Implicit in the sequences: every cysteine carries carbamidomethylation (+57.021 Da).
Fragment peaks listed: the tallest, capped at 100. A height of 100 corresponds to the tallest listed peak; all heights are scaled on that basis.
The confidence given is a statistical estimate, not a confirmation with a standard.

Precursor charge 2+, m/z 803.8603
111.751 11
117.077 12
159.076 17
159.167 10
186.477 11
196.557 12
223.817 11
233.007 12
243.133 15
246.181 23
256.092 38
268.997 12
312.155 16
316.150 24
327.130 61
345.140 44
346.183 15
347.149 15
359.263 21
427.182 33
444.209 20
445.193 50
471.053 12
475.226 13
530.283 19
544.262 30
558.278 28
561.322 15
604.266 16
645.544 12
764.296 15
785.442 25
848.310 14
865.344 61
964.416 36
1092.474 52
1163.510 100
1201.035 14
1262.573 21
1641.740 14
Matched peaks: 346.183 y3, 475.226 y4, 604.266 y5, 764.296 y6, 865.344 y7, 964.416 y8, 1092.474 y9, 1163.510 y10, 1262.573 y11, 345.140 b4, 444.209 b5, 256.092 b3-H2O, 327.130 b4-H2O, 159.076 a2
Likeliest peptide: DASAVAQVTCEENGR
ID confidence: confident
Elemental formula: C62H103N21O27S
Monoisotopic mass: 1605.7053 Da
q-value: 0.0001
Measured neutral mass: 1605.706 Da
Residues the ladder does not order: D1-A4, N13-R15

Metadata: Derived from Sparus aurata. Protein digestion was performed with trypsin. Acquisition instrument: Q Exactive.